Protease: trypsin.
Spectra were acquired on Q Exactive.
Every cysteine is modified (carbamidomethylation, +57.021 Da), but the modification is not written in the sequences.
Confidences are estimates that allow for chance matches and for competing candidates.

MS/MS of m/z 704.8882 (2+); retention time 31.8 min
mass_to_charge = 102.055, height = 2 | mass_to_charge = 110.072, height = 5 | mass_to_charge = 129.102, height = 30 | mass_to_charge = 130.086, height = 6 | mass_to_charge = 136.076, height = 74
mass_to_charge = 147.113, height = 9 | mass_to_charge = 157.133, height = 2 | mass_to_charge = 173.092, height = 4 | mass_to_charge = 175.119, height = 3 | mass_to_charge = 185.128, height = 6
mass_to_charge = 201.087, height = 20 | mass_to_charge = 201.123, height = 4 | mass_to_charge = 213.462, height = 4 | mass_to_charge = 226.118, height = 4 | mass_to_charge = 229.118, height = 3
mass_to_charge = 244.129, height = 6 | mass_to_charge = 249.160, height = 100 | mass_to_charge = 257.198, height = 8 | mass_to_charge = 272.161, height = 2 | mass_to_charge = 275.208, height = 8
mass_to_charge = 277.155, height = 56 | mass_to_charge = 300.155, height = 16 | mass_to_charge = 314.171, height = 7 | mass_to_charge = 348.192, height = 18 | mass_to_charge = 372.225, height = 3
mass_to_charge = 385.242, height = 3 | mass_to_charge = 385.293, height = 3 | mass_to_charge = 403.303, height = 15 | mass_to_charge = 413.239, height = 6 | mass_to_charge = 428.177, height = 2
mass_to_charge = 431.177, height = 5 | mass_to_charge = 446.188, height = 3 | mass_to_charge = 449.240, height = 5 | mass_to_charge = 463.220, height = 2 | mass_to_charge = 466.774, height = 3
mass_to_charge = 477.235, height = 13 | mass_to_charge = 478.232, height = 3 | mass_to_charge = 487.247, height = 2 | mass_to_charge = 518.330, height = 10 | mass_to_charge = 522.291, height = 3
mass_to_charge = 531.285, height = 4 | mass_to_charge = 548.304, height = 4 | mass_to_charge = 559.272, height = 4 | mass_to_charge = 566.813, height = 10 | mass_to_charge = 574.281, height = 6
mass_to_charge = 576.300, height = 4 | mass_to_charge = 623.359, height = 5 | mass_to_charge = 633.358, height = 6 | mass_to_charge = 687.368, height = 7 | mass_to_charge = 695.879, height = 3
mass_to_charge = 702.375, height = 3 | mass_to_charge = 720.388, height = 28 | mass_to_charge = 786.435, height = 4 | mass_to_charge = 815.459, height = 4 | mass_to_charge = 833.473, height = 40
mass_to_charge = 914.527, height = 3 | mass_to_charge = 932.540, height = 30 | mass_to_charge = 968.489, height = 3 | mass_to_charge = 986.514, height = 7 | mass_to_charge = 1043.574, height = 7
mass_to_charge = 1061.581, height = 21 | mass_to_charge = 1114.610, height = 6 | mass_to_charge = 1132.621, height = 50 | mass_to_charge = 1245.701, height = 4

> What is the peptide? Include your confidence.
YLAEVLSDDKKK (99%)

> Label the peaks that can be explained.
102.055 (immonium E) | 129.102 (y1-H2O) | 130.086 (y1-NH3) | 136.076 (immonium Y) | 147.113 (y1) | 157.133 (internal-LA-CO) | 173.092 (internal-AE-CO) | 185.128 (internal-LA) | 201.087 (internal-AE) | 201.123 (internal-LS) | 229.118 (internal-EV) | 244.129 (internal-DK) | 249.160 (a2) | 257.198 (y2-H2O) | 275.208 (y2) | 277.155 (b2) | 300.155 (internal-AEV) | 314.171 (internal-LAE) | 348.192 (b3) | 372.225 (internal-DKK) | 385.293 (y3-H2O) | 403.303 (y3) | 413.239 (internal-LAEV) | 431.177 (internal-LSDD) | 446.188 (internal-SDDK) | 449.240 (a4) | 466.774 (y8 2+) | 477.235 (b4) | 487.247 (internal-DDKK) | 518.330 (y4) | 522.291 (y9-H2O 2+) | 548.304 (a5) | 559.272 (b10-NH3 2+) | 566.813 (y10 2+) | 576.300 (b5) | 623.359 (y11 2+) | 633.358 (y5) | 695.879 (precursor-H2O 2+) | 702.375 (y6-H2O) | 720.388 (y6) | 815.459 (y7-H2O) | 833.473 (y7) | 914.527 (y8-H2O) | 932.540 (y8) | 1043.574 (y9-H2O) | 1061.581 (y9) | 1114.610 (y10-H2O) | 1132.621 (y10) | 1245.701 (y11)

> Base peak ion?
Ion: a2. m/z: 249.160. Corresponds to the first 2 residues (YL), charge 1+, minus CO.

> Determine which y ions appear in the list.
y1, y2, y3, y4, y5, y6, y7, y8, y9, y10 and y11.

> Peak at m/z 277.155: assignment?
Identity of m/z 277.155: b2 - the first 2 residues (YL), charge 1+.

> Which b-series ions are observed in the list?
b2, b3, b4 and b5.